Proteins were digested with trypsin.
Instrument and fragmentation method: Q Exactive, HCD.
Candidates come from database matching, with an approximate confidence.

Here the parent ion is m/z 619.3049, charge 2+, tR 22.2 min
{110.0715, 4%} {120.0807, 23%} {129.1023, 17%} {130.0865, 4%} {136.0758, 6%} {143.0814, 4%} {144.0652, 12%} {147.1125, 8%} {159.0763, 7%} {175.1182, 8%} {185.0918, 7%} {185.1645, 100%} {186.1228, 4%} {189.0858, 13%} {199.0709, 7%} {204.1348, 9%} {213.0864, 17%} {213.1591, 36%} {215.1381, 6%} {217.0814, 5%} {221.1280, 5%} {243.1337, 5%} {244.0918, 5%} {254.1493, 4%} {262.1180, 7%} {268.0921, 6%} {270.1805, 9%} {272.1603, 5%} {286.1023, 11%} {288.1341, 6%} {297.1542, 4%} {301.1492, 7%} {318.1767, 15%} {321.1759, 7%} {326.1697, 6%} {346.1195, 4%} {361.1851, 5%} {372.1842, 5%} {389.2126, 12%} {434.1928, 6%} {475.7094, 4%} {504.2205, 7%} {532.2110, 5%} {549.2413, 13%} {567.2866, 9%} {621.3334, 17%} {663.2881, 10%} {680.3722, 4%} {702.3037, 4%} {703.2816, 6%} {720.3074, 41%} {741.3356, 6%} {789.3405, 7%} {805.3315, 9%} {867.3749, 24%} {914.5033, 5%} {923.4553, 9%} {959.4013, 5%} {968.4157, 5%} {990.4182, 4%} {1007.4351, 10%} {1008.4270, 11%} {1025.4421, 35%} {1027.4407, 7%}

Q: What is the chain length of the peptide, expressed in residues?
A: 12 residues.

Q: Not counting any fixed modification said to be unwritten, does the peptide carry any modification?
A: Yes: carbamidomethylation on C8.

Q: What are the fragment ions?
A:
imm F: 120.0807
y1-H2O: 129.1023
y1-NH3: 130.0865
y1: 147.1125
GT internal: 159.0763
a2: 185.1645
y2-H2O: 186.1228
y2: 204.1348
b2: 213.1591
LGT-H2O internal: 254.1493
b3: 270.1805
LGT internal: 272.1603
y3-NH3: 301.1492
y3: 318.1767
NC[Carbamidomethyl]A internal: 346.1195
y4-NH3: 372.1842
y4: 389.2126
y8++: 434.1928
y9-H2O++: 475.7094
y10-H2O++: 504.2205
y5-NH3: 532.2110
y5: 549.2413
y6: 663.2881
y7-NH3: 703.2816
y7: 720.3074
y8: 867.3749
y9: 968.4157
y10-H2O: 1007.4351
y10-NH3: 1008.4270
y10: 1025.4421

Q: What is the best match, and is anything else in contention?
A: VLGTFGNC[Carbamidomethyl]ANGK
Probability correct: 99%